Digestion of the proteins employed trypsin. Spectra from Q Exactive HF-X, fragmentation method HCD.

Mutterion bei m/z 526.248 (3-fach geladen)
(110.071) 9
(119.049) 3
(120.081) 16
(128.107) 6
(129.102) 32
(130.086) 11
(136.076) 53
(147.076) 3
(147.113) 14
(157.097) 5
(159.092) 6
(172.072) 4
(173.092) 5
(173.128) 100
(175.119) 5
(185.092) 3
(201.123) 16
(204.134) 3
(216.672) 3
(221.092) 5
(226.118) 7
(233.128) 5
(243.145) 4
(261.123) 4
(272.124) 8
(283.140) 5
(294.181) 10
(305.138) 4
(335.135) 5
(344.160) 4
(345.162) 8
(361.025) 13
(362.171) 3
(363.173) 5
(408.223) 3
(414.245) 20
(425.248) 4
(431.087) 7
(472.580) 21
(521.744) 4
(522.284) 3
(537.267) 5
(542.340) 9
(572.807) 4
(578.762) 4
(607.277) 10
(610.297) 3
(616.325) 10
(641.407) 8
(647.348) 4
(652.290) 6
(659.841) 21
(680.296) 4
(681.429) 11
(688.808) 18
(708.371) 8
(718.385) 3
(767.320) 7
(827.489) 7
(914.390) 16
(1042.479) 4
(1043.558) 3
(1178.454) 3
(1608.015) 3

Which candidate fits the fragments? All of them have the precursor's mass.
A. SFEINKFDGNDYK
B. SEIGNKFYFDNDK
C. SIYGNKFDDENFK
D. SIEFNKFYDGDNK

Option C, SIYGNKFDDENFK.

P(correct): 0.99
Assigned peaks: {"147.113": "y1", "294.181": "y2", "408.223": "y3", "537.267": "y4", "652.290": "y5", "767.320": "y6", "914.390": "y7", "1042.479": "y8", "521.744": "y8^2+", "578.762": "y9^2+", "607.277": "y10^2+", "688.808": "y11^2+", "201.123": "b2", "129.102": "y1-H2O", "130.086": "y1-NH3", "680.296": "y11-NH3^2+", "173.128": "a2", "172.072": "int GN", "221.092": "int YG", "243.145": "int NK", "335.135": "int YGN", "120.081": "immonium F", "136.076": "immonium Y"}